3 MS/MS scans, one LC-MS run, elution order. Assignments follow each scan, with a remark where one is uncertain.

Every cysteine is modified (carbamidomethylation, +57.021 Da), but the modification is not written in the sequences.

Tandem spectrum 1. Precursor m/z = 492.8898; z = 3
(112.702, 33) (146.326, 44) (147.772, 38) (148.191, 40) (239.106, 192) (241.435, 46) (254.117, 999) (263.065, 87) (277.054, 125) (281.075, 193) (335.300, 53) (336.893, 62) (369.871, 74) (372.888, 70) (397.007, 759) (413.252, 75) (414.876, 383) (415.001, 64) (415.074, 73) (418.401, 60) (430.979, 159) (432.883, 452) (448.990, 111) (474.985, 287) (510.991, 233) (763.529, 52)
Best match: not identified
Observed mass: 1475.648 Da

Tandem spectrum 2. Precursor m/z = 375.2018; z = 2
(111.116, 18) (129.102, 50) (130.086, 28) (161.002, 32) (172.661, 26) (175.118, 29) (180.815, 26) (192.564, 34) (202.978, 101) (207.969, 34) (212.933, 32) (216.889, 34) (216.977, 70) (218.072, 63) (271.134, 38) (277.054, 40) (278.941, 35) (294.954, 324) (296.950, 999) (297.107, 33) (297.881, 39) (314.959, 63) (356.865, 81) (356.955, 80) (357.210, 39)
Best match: unknown
Observed mass: 748.389 Da

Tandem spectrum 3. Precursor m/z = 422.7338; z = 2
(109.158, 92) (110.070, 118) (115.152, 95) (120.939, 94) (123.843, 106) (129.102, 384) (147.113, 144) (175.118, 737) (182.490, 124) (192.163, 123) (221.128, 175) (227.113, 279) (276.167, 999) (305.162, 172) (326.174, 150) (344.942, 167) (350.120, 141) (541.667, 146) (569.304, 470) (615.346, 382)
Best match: unassigned
Observed mass: 843.453 Da

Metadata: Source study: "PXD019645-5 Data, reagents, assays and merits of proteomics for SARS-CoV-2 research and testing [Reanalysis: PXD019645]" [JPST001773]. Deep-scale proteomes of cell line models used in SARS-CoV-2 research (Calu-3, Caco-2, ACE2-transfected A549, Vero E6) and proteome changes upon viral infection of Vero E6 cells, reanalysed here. Digestion protease: trypsin. Data acquired on Orbitrap Fusion Lumos.